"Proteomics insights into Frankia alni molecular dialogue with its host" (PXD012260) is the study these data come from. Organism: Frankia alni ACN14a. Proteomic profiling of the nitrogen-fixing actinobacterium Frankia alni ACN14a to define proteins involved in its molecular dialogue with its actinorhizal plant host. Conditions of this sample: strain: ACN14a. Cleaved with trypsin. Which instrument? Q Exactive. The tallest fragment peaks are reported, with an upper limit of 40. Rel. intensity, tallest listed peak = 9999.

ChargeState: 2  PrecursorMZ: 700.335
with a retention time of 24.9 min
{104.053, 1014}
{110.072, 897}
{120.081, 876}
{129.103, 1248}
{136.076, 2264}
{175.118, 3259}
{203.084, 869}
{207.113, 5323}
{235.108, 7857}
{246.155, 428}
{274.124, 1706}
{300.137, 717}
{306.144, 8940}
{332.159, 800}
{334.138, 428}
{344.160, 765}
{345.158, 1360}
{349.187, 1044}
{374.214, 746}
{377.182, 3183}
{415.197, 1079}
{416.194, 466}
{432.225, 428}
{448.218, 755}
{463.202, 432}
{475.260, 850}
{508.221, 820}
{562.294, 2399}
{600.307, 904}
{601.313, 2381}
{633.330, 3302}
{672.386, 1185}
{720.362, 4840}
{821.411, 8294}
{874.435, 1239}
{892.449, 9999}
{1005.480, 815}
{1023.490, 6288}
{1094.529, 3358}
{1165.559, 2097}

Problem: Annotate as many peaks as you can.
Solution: y1 = 175.118, y2 = 246.155, y4 = 374.214, y5 = 475.260, y6 = 562.294, y7 = 633.330, y8 = 720.362, y9 = 821.411, y10 = 892.449, y11 = 1023.490, y12 = 1094.529, y13 = 1165.559, b2 = 235.108, b3 = 306.144, b4 = 377.182, b5 = 508.221, y10-H2O = 874.435, y11-H2O = 1005.480, a2 = 207.113, a4 = 349.187, int. AM = 203.084, int. AAM = 274.124, int. AAMA = 345.158, immonium M = 104.053, immonium Y = 136.076

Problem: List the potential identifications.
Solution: AYAAMATSASTGAAR [very strong]

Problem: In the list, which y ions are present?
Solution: y1, y2, y4, y5, y6, y7, y8, y9, y10, y11, y12 and y13.

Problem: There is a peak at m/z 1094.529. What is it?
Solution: m/z 1094.529 is labelled y12, which refers to the last 12 residues (AMATSASTGAAR), charge 1+.